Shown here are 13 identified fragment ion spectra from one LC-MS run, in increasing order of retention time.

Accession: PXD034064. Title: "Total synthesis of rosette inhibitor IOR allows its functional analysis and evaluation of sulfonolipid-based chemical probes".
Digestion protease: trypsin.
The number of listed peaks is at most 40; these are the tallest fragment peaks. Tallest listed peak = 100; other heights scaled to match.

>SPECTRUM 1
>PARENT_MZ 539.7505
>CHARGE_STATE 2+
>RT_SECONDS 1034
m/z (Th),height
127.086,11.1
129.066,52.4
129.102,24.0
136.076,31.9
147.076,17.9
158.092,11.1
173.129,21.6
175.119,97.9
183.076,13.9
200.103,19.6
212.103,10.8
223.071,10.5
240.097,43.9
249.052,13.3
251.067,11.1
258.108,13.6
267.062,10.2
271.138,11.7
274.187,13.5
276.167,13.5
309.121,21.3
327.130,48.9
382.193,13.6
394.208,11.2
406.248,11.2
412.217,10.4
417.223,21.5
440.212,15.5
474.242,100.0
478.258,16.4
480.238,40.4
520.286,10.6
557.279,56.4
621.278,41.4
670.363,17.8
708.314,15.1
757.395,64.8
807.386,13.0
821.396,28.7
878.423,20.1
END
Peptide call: EQSLM[Oxidation]GGGQR - 0.99
Modifications: oxidation on M5
Formula: C41H71N15O17S
Protein: Propionyl-CoA carboxylase beta chain, mitochondrial (PTSG_01235, F2U173)
Protein's organism: Salpingoeca rosetta
Precursor neutral mass: 1077.486 Da
What each peak is: 175.119 y1 | 417.223 y4 | 474.242 y5 | 621.278 y6 | 821.396 y8 | 258.108 b2 | 158.092 y1-NH3 | 557.279 y6-CH4SO | 670.363 y7-CH4SO | 757.395 y8-CH4SO | 240.097 b2-H2O | 327.130 b3-H2O | 440.212 b4-H2O

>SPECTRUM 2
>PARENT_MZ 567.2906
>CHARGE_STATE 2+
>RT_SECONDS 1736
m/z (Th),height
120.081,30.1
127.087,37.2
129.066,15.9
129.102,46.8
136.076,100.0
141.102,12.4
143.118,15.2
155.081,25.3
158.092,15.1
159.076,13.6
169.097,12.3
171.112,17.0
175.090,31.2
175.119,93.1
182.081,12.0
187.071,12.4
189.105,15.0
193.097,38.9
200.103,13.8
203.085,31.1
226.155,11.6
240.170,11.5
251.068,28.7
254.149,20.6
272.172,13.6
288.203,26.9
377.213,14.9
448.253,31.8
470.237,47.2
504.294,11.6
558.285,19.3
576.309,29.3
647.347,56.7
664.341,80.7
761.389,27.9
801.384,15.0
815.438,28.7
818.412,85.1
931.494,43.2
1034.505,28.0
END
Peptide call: VCLGNAQATTR - 0.90
Protein: ATP-dependent RNA helicase RhlE (PTSG_00624, F2TX07)
Protein's organism: Salpingoeca rosetta
Precursor neutral mass: 1132.567 Da
What each peak is: 175.119 y1 | 377.213 y3 | 448.253 y4 | 576.309 y5 | 647.347 y6 | 761.389 y7 | 818.412 y8 | 931.494 y9 | 1034.505 y10 | 203.085 b2 | 158.092 y1-NH3 | 801.384 y8-NH3 | 175.090 a2 | 558.285 parent-H2O^2+ | 143.118 int LG-CO | 171.112 int LG | 200.103 int AQ

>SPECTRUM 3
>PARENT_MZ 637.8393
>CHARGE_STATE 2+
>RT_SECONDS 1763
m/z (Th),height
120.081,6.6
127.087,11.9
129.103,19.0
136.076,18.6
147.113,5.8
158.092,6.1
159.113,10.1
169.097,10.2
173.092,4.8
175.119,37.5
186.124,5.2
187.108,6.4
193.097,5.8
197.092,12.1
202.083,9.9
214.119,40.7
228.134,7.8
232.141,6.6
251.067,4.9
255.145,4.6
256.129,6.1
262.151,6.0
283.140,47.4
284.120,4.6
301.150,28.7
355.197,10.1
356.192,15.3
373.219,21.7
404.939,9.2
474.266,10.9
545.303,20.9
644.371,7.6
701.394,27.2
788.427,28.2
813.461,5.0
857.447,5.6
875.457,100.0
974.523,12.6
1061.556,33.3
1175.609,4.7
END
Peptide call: VNSVSSGVATPTR - 0.99
Modifications: none
Formula: C52H91N17O20
Protein: cystathionine gamma-lyase (PTSG_08968, F2ULU1)
Protein's organism: Salpingoeca rosetta
Precursor neutral mass: 1273.664 Da
What each peak is: 175.119 y1 | 373.219 y3 | 474.266 y4 | 545.303 y5 | 644.371 y6 | 701.394 y7 | 788.427 y8 | 875.457 y9 | 974.523 y10 | 1061.556 y11 | 1175.609 y12 | 214.119 b2 | 301.150 b3 | 158.092 y1-NH3 | 356.192 y3-NH3 | 857.447 y9-H2O | 197.092 b2-NH3 | 283.140 b3-H2O | 284.120 b3-NH3 | 186.124 a2 | 159.113 int SV-CO | 169.097 int SV-H2O | 173.092 int AT | 187.108 int SV | 202.083 int NS | 228.134 int GVA

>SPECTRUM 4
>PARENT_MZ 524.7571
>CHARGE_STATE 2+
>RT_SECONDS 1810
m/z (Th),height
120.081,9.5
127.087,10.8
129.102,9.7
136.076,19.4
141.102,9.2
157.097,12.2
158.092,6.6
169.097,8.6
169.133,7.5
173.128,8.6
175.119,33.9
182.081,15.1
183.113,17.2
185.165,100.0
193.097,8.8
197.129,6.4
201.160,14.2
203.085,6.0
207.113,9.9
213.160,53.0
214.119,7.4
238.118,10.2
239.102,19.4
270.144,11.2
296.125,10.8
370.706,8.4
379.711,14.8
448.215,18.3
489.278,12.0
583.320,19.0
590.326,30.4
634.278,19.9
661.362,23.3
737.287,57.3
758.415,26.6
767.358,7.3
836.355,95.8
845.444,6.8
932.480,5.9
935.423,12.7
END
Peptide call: IVVCGESGER - 0.90
Protein: Uncharacterized protein (PTSG_10906, F2URC4)
Protein's organism: Salpingoeca rosetta
Precursor neutral mass: 1047.500 Da
What each peak is: 175.119 y1 | 448.215 y4 | 634.278 y6 | 737.287 y7 | 836.355 y8 | 935.423 y9 | 213.160 b2 | 158.092 y1-NH3 | 185.165 a2 | 203.085 int VC
Probably mixed in: LSSPATLNSR (2+), giving 489.278 y4 | 590.326 y5 | 661.362 y6 | 758.415 y7 | 845.444 y8 | 932.480 y9

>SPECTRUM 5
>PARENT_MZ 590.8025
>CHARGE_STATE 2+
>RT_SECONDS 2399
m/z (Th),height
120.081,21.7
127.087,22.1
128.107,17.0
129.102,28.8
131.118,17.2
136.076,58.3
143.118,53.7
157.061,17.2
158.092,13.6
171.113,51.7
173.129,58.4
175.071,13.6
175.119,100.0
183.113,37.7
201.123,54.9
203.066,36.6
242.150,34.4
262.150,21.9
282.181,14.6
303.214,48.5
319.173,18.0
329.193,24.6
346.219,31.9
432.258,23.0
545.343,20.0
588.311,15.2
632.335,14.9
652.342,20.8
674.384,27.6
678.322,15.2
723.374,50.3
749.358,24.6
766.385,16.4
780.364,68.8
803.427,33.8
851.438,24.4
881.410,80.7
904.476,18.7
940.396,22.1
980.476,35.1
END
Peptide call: VTVTGGAFEGSR - 0.99
Modifications: none
Formula: C50H81N15O18
Protein: Tripeptidyl-peptidase 2 (PTSG_10288, F2UQV8)
Protein's organism: Salpingoeca rosetta
Precursor neutral mass: 1179.590 Da
What each peak is: 175.119 y1 | 262.150 y2 | 319.173 y3 | 780.364 y8 | 881.410 y9 | 980.476 y10 | 201.123 b2 | 158.092 y1-NH3 | 183.113 b2-H2O | 282.181 b3-H2O | 173.129 a2 | 120.081 immonium F

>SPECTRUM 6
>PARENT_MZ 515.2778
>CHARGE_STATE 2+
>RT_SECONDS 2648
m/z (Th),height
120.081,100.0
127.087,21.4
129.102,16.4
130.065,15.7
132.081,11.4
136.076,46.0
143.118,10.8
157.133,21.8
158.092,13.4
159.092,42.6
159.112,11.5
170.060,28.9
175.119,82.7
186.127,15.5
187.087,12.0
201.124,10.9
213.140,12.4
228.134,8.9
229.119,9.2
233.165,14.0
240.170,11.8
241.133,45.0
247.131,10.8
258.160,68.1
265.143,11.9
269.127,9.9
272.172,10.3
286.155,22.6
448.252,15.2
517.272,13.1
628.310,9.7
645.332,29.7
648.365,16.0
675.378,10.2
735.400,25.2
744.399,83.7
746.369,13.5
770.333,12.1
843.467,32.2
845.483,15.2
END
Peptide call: WVVQQVDR - 0.99
Modifications: none
Formula: C46H72N14O13
Protein: Uncharacterized protein (PTSG_05554, F2UBJ3)
Protein's organism: Salpingoeca rosetta
Precursor neutral mass: 1028.541 Da
What each peak is: 175.119 y1 | 517.272 y4 | 645.332 y5 | 744.399 y6 | 843.467 y7 | 286.155 b2 | 158.092 y1-NH3 | 628.310 y5-NH3 | 258.160 a2 | 228.134 int VQ | 159.092 immonium W

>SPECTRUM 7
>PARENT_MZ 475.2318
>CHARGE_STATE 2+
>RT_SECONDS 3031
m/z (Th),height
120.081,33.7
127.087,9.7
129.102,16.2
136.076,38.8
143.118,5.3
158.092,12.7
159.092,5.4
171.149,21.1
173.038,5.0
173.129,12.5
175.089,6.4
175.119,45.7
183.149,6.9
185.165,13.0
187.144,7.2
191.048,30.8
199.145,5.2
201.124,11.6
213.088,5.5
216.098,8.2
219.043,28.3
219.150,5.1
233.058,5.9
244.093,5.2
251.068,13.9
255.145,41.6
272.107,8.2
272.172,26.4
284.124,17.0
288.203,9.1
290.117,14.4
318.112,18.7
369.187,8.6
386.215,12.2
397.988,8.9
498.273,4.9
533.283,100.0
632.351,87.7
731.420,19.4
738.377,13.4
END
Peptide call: DCVVFNPR - 0.90
Protein: Uroporphyrinogen decarboxylase (PTSG_12432, F2UCL6)
Protein's organism: Salpingoeca rosetta
Precursor neutral mass: 948.449 Da
What each peak is: 175.119 y1 | 272.172 y2 | 386.215 y3 | 533.283 y4 | 632.351 y5 | 731.420 y6 | 219.043 b2 | 318.112 b3 | 158.092 y1-NH3 | 255.145 y2-NH3 | 369.187 y3-NH3 | 191.048 a2 | 290.117 a3 | 171.149 int VV-CO | 199.145 int VV | 120.081 immonium F

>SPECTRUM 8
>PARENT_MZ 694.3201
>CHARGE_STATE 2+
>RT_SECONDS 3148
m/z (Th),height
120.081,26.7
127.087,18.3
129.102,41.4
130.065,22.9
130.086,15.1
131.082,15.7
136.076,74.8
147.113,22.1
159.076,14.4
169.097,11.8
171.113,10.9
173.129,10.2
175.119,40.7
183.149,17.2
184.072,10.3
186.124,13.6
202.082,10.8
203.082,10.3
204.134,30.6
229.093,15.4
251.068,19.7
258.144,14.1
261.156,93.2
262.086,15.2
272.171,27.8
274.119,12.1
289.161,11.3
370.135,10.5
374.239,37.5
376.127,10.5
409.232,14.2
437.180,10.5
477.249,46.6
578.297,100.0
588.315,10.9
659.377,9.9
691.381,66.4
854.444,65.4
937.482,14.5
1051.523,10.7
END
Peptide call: ASNNM[+15.9949]YLTCLGGK - 0.90
Protein: Fascin (PTSG_05707, F2UAZ6)
Protein's organism: Salpingoeca rosetta
Precursor neutral mass: 1386.626 Da
What each peak is: 147.113 y1 | 204.134 y2 | 261.156 y3 | 374.239 y4 | 477.249 y5 | 578.297 y6 | 691.381 y7 | 854.444 y8 | 159.076 b2 | 129.102 y1-H2O | 130.086 y1-NH3 | 186.124 y2-H2O | 937.482 y9-CH4SO | 1051.523 y10-CH4SO | 370.135 b4-NH3 | 131.082 a2 | 171.113 int LG | 184.072 int SN-H2O | 202.082 int SN | 229.093 int NN | 262.086 int NM[+15.9949] | 376.127 int NNM[+15.9949] | 136.076 immonium Y

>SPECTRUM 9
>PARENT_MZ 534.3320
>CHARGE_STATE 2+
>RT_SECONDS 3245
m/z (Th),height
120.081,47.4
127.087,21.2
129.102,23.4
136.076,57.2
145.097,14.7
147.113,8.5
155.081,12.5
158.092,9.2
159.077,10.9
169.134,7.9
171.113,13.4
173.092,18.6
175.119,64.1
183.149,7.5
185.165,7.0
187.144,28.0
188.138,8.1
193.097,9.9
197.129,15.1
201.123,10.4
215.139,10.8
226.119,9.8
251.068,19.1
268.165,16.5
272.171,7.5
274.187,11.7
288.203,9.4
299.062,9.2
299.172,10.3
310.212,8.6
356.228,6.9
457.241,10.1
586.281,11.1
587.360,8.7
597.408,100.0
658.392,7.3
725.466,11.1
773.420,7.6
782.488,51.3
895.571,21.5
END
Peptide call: ATLGQPVLIR - 0.99
Modifications: none
Formula: C48H86N14O13
Protein: Dynein heavy chain 2 (PTSG_03676, F2U697)
Protein's organism: Salpingoeca rosetta
Precursor neutral mass: 1066.649 Da
What each peak is: 175.119 y1 | 288.203 y2 | 597.408 y5 | 725.466 y6 | 782.488 y7 | 895.571 y8 | 173.092 b2 | 158.092 y1-NH3 | 155.081 b2-H2O | 268.165 b3-H2O | 145.097 a2 | 169.134 int PV-CO | 171.113 int LG | 187.144 int TL-CO | 197.129 int PV | 215.139 int TL | 226.119 int QP | 299.172 int LGQ | 310.212 int PVL

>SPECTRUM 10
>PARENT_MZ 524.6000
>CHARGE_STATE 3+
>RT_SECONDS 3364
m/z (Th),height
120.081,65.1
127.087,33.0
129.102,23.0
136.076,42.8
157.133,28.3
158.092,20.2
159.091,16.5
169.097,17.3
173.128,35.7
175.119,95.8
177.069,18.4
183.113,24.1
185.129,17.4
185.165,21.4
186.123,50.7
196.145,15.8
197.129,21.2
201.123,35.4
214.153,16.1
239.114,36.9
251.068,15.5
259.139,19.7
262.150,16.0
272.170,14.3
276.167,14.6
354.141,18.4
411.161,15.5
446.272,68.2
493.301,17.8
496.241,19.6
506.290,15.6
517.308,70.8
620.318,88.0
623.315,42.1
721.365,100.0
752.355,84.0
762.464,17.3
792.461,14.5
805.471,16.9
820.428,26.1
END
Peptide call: THDGLVEVTCAGLTR - 0.90
Protein: ATP-dependent RNA helicase RhlE (PTSG_00624, F2TX07)
Protein's organism: Salpingoeca rosetta
Precursor neutral mass: 1570.778 Da
What each peak is: 175.119 y1 | 276.167 y2 | 446.272 y4 | 517.308 y5 | 620.318 y6 | 721.365 y7 | 820.428 y8 | 239.114 b2 | 354.141 b3 | 411.161 b4 | 623.315 b6 | 752.355 b7 | 158.092 y1-NH3 | 259.139 y2-NH3 | 186.123 y3-H2O^2+ | 173.128 int VT-CO | 183.113 int VT-H2O | 201.123 int VT

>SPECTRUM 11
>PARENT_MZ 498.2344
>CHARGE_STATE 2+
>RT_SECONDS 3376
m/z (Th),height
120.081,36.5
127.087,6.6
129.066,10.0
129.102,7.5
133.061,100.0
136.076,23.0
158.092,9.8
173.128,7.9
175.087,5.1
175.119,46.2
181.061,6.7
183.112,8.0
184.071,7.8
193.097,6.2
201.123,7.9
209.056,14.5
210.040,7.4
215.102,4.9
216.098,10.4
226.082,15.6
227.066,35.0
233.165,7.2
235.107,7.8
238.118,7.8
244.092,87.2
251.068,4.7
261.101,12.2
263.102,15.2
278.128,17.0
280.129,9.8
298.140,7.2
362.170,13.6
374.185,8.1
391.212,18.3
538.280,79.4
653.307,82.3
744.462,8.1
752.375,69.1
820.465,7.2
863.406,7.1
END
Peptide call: DQVDFICR - 0.90
Protein: T-complex protein 1 subunit delta (PTSG_11313, F2UT17)
Protein's organism: Salpingoeca rosetta
Precursor neutral mass: 994.454 Da
What each peak is: 175.119 y1 | 278.128 y2 | 391.212 y3 | 538.280 y4 | 653.307 y5 | 752.375 y6 | 244.092 b2 | 158.092 y1-NH3 | 261.101 y2-NH3 | 374.185 y3-NH3 | 863.406 y7-NH3 | 226.082 b2-H2O | 227.066 b2-NH3 | 216.098 a2 | 215.102 int VD | 235.107 int DF-CO | 263.102 int DF | 362.170 int VDF | 120.081 immonium F

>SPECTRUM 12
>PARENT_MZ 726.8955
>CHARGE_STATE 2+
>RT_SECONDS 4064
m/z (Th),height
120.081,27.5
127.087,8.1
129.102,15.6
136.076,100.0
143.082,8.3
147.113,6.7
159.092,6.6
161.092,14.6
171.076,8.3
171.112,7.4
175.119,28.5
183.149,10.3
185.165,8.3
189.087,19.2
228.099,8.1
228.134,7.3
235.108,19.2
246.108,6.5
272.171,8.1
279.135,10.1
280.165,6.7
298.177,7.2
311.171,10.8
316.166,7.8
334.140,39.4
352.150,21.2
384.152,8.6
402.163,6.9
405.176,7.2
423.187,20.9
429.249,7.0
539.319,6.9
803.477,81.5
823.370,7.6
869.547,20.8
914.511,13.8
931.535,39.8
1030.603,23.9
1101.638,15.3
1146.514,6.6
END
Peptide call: STYAVQPAFLISR - 0.99
Modifications: none
Formula: C67H105N17O19
Protein: R3H domain-containing protein (PTSG_07430, F2UIP3)
Protein's organism: Salpingoeca rosetta
Precursor neutral mass: 1451.776 Da
What each peak is: 175.119 y1 | 803.477 y7 | 931.535 y8 | 1030.603 y9 | 1101.638 y10 | 189.087 b2 | 352.150 b3 | 423.187 b4 | 914.511 y8-NH3 | 171.076 b2-H2O | 334.140 b3-H2O | 405.176 b4-H2O | 161.092 a2 | 171.112 int AV | 228.134 int VQ | 235.108 int YA | 316.166 int PAF | 429.249 int PAFL | 120.081 immonium F | 136.076 immonium Y

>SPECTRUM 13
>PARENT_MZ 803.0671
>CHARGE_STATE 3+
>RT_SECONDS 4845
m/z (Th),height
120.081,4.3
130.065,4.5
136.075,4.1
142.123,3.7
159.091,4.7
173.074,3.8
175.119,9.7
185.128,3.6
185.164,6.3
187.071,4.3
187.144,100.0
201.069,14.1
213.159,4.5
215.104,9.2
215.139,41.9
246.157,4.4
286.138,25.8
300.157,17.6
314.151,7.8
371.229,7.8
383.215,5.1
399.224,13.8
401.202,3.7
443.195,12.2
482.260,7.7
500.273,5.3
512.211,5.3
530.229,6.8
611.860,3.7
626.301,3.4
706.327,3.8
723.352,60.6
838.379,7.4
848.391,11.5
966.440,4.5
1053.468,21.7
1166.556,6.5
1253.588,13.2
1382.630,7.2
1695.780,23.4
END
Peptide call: TIVDAIVPCIESISQDPNEHAR - 0.90
Protein: Phosphatase 2A regulatory subunit A beta isoform (PTSG_00513, F2TWP1)
Protein's organism: Salpingoeca rosetta
Precursor neutral mass: 2406.179 Da
What each peak is: 175.119 y1 | 246.157 y2 | 383.215 y3 | 626.301 y5 | 723.352 y6 | 838.379 y7 | 966.440 y8 | 1053.468 y9 | 1166.556 y10 | 1253.588 y11 | 1382.630 y12 | 1695.780 y15 | 848.391 y15^2+ | 215.139 b2 | 500.273 b5 | 706.327 y6-NH3 | 482.260 b5-H2O | 187.144 a2 | 173.074 int PC-CO | 185.128 int AI | 185.164 int IV-CO | 187.071 int DA | 201.069 int PC | 213.159 int IV | 215.104 int VD | 286.138 int VDA | 300.157 int DAI | 314.151 int PCI | 399.224 int IVDA | 443.195 int PCIE | 530.229 int PCIES